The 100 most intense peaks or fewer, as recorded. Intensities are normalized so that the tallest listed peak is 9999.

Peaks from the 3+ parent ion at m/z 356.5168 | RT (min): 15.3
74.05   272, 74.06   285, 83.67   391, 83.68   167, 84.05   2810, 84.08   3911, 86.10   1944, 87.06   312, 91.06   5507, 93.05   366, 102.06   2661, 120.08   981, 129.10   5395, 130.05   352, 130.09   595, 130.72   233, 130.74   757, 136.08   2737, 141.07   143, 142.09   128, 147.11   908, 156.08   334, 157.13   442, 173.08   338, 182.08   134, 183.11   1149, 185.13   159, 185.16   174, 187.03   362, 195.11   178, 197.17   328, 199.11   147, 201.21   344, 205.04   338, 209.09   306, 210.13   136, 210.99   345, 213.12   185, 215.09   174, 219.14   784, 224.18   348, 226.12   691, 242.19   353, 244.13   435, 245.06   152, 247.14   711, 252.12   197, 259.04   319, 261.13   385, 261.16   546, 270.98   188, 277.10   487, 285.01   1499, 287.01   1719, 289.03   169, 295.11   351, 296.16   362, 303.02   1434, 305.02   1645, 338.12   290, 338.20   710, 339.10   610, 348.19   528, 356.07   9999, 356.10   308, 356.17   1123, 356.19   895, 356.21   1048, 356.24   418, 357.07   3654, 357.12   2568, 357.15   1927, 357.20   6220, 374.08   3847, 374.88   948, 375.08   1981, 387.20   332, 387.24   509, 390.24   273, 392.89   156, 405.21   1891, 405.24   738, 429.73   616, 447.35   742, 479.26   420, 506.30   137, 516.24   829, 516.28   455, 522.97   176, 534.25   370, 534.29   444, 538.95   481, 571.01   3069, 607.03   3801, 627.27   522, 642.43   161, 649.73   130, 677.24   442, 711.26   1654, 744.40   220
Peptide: KLYEEGSNK - 99%
PTMs: none
Elemental formula: C46H74N12O17
Share of listed intensity explained: 27%
Bond coverage: 6 of 8
Species: Homo sapiens
Neutral mass: 1066.529 Da
Stretches of unproven order: K1-L2, Y3-E4
Identified fragments: 147.11 is y1, 74.06 is y1++, 261.16 is y2, 348.19 is y3, 405.21 is y4, 534.25 is y5, 242.19 is b2, 534.29 is b4, 129.10 is y1-H2O, 130.09 is y1-NH3, 244.13 is y2-NH3, 387.20 is y4-H2O, 516.24 is y5-H2O, 224.18 is b2-H2O, 387.24 is b3-H2O, 516.28 is b4-H2O, 506.30 is a4, 84.05 is imm E-H2O, 84.08 is imm K-NH3, 86.10 is imm L/I, 87.06 is imm N, 102.06 is imm E, 136.08 is imm Y

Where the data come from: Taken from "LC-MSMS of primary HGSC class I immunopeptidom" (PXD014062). Origin (species): Homo sapiens. Survey of the MHC class I immunopeptidome of primary high-grade serous ovarian cancer tumors to find tumor-specific antigens, including those from non-exonic and aberrantly expressed sequences. Each tumor was analysed separately, with some tumors injected twice; there are no treatment or control groups. Conditions of this sample: material: ovarian tumor tissue; clinical group: high-grade serous ovarian carcinoma; extract: MHC class I immunoprecipitated peptides (W6/32). There was no protease digestion in this experiment. Spectra were acquired on Q Exactive HF.